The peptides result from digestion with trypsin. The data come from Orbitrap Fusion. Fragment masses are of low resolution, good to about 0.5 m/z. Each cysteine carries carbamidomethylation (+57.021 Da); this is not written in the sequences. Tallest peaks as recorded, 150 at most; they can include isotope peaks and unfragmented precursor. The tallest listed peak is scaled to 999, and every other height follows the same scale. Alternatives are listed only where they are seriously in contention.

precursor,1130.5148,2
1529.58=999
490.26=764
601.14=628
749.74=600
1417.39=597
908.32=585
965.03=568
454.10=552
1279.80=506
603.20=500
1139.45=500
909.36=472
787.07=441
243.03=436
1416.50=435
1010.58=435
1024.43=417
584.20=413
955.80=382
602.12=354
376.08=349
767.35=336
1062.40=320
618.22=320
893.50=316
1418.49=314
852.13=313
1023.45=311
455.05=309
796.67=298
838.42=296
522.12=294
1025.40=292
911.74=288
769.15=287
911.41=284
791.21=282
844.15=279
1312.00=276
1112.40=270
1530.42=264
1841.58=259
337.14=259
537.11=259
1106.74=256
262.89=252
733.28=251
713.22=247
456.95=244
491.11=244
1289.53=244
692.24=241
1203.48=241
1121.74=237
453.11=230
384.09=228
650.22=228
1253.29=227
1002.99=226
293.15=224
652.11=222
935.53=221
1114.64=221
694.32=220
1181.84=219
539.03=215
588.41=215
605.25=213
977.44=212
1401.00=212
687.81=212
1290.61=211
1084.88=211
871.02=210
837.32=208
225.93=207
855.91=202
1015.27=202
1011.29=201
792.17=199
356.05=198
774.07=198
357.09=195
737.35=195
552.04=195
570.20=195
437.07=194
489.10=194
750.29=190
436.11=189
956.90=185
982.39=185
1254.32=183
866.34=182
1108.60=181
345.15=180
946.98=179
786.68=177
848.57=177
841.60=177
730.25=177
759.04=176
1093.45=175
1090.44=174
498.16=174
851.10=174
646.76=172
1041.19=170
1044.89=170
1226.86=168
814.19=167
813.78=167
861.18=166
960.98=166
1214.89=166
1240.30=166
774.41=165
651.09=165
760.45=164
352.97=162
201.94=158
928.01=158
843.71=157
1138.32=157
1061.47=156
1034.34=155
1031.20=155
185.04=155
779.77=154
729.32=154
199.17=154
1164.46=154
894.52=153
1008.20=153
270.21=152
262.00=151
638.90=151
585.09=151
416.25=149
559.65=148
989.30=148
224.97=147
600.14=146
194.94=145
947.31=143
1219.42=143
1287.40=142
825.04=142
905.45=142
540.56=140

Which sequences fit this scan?
  QNIDM(+15.99)ILYDDDGTFLNNSR, 99%

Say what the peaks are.
262.00: y2
376.08: y3
490.26: y4
603.20: y5
750.29: y6
908.32: y8
1023.45: y9
1138.32: y10
1416.50: y12
1529.58: y13
243.03: b2
356.05: b3
618.22: b5
733.28: y6-NH3
224.97: b2-H2O
225.93: b2-NH3
453.11: b4-H2O
454.10: b4-NH3
600.14: b5-H2O
601.14: b5-NH3
713.22: b6-H2O
989.30: b8-H2O
1219.42: b10-H2O
491.11: y4 isotope
1530.42: y13 isotope

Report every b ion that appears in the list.
b2, b3 and b5.

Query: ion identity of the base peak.
The ion observed at m/z 1529.58 is y13. It represents the last 13 residues (LYDDDGTFLNNSR), charge 1+.